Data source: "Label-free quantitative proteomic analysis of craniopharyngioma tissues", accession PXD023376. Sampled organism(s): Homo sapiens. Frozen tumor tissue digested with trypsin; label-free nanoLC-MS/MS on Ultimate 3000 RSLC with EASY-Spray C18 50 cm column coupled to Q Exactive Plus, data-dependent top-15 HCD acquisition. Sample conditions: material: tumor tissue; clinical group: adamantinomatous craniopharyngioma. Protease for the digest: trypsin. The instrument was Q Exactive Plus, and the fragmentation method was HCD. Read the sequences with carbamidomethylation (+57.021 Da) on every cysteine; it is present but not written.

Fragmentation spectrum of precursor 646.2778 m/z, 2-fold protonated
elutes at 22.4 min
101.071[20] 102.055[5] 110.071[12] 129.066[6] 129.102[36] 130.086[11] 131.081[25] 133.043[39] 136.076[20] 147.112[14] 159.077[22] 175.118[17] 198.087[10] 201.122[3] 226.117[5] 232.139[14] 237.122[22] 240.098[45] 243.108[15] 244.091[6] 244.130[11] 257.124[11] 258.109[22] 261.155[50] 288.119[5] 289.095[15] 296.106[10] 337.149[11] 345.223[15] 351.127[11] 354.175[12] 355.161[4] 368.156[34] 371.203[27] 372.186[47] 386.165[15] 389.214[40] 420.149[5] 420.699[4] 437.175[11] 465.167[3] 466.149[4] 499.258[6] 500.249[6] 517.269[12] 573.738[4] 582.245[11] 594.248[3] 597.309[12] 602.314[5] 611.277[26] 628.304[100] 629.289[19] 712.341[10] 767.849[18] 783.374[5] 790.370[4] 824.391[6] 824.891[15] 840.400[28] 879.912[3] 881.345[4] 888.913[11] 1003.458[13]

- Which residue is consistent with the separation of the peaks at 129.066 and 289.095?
  Gap 160.029: cysteine (C) with carbamidomethylation, residue mass 160.031.

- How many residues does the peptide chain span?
  The peptide is 12 residues long.

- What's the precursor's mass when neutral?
  1290.541 Da, calculated as (m/z − 1.00728) × 2.

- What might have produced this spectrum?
  GACYGADHDLGR
Match confidence: 99%
Runners-up: none in contention

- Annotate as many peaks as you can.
  101.071 = a2, 110.071 = H immonium, 129.066 = b2, 133.043 = C(cam) immonium, 136.076 = Y immonium, 175.118 = y1, 232.139 = y2, 244.091 = internal-GAD, 289.095 = b3, 345.223 = y3, 420.699 = y8++, 465.167 = b9-H2O++, 573.738 = y10-NH3++, 582.245 = y10++, 597.309 = y5, 712.341 = y6, 783.374 = y7, 840.400 = y8, 1003.458 = y9

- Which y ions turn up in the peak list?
  y1, y2, y3, y5, y6, y7, y8, y9 and y10.

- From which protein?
  All-trans-retinol 13,14-reductase (RETSAT, Q6NUM9), residues 532 to 543.

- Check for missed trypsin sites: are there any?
  Missed cleavages: none.

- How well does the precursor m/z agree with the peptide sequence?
  The mass error is -0.1 ppm, as the calculated m/z is 646.2778.